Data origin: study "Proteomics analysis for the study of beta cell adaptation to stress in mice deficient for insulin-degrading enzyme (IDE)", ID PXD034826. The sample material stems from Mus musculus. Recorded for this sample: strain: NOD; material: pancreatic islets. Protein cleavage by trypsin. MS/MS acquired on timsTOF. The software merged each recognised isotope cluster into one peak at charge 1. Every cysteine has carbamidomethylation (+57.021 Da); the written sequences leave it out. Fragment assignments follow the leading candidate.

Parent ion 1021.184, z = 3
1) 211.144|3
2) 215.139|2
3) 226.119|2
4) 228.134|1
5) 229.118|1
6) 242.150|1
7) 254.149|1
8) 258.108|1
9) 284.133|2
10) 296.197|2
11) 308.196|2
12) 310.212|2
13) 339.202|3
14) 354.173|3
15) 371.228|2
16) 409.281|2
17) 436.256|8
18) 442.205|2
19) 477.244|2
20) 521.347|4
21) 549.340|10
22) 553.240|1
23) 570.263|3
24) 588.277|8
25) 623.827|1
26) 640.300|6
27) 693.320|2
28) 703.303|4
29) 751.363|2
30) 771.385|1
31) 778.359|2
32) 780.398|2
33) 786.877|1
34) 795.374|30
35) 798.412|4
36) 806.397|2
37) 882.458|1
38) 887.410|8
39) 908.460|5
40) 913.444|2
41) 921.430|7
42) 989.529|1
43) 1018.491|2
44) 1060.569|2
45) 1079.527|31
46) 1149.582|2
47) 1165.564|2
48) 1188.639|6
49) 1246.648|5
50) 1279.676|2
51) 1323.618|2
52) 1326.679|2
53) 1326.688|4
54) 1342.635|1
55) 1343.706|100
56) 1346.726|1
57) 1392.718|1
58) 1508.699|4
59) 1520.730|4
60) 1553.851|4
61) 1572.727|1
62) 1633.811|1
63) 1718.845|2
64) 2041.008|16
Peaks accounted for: [(284.133, "y2 +QH"), (442.205, "y4 +SA"), (570.263, "y5 +Q"), (795.374, "y7 +PQ"), (908.460, "y8 +I"), (1149.582, "y10 +LQ"), (1246.648, "y11 +P"), (623.827, "y11^2"), (1343.706, "y12 +P"), (1553.851, "y14 +PL"), (693.320, "b7"), (806.397, "b8 +L"), (921.430, "b9 +D"), (1018.491, "b10 +P"), (1165.564, "b11 +F"), (1323.618, "b13 +GT"), (1508.699, "b15 +GQ"), (1718.845, "b17 +PL"), (553.240, "y5-17"), (778.359, "y7-17"), (1326.679, "y12-17"), (211.144, "internal-PL"), (226.119, "internal-QP"), (228.134, "internal-NL"), (229.118, "internal-LD"), (242.150, "internal-LQ"), (308.196, "internal-PLP"), (339.202, "internal-QPL"), (436.256, "internal-QPLP"), (549.340, "internal-PPLQI"), (588.277, "internal-PFGTGQ"), (640.300, "internal-PQQSAQ")]
ID: LSSSFGNLDPFGTGQPLPPLQIPQQSAQH, 99%
Elemental formula: C137H209N37O43; Bond coverage: 15 of 28; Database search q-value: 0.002; Species: Mus musculus; Neutral mass: 3060.530 Da; Specificity: one end was not made by the enzyme; Residues whose order the peaks leave open: L1-N7, G12-T13, G14-Q15, P16-L17, L20-Q21, P23-Q24, S26-A27, Q28-H29